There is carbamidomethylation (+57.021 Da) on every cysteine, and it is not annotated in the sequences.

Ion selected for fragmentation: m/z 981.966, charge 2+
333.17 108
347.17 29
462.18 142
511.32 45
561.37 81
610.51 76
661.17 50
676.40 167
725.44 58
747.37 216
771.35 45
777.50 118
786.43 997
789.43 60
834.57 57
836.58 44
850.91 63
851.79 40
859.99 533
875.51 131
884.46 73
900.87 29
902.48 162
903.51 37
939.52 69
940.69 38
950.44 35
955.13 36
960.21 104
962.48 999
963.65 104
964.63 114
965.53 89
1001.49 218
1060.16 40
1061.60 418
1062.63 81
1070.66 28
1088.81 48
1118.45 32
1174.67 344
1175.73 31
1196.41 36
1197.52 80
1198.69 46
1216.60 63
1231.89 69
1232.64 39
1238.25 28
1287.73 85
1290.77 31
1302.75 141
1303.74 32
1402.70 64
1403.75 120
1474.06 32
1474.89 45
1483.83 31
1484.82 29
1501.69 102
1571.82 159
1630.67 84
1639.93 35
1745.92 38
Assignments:
333.17: y3
462.18: y4
561.37: y5
676.40: y6
747.37: y7
875.51: y8
962.48: y9
1061.60: y10
1174.67: y11
1302.75: y12
1403.75: y13
1474.89: y14
1571.82: y15
786.43: y15++
859.99: y16++
789.43: b7
902.48: b8
1001.49: b9
1216.60: b11
1287.73: b12
1402.70: b13
1501.69: b14
1630.67: b15
1745.92: b16
777.50: y15-H2O++
771.35: b7-H2O
884.46: b8-H2O
1070.66: b10-H2O
1483.83: b14-H2O
903.51: b8 M+1
963.65: y9 M+1
1062.63: y10 M+1
1175.73: y11 M+1
1303.74: y12 M+1
Putative IDs:
1. DEFPATQLVSQADVEDAK (confidence 0.99)
Modifications: none; Elemental formula: C84H131N21O33; Monoisotopic mass: 1961.9218 Da; Bond coverage: 15 of 17; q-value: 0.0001; From protein: Large ribosomal subunit protein uL3m (Tb03.5L5.850, Q580R4); Taxon: Trypanosoma brucei; Neutral mass: 1961.917 Da; Stretches of unproven order: D1-E2, A17-K18

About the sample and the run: Organism: Trypanosoma brucei brucei TREU927. The sample: strain: TREU927; material: affinity-purified mitoribosomal small subunit assembly intermediate. Proteolysis was carried out with trypsin. Recorded on LTQ Orbitrap Elite. MS2 resolution: low (0.5 m/z tolerance).